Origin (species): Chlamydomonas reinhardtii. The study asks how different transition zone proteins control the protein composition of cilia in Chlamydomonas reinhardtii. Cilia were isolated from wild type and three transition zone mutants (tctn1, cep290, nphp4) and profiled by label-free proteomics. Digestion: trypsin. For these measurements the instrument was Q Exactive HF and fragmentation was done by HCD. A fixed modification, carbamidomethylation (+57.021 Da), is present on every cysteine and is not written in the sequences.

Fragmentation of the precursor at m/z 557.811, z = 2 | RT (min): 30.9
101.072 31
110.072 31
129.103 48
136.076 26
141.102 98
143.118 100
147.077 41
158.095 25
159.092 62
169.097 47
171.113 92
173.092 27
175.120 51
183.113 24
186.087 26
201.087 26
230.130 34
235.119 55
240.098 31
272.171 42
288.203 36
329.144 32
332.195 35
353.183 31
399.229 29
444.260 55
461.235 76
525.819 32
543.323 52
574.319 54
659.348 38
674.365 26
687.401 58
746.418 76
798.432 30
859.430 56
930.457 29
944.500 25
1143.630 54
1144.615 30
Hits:
1. VAEQLIENAK, probability 0.99
Mods: none
Molecular formula: C48H83N13O17
Intensity explained: 34%
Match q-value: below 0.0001
From protein: Uncharacterized protein (CHLRE_04g217908v5, A0A2K3DTD6)
Stretches of unproven order: V1-A2, E3-Q4, N8-K10
Peaks accounted for: 101.072 -> imm(Q); 129.103 -> y1-H2O; 143.118 -> a2; 171.113 -> b2; 329.144 -> int AEQ; 332.195 -> y3; 399.229 -> y7-H2O(2+); 461.235 -> y4; 574.319 -> y5; 687.401 -> y6; 798.432 -> y7-NH3; 944.500 -> y8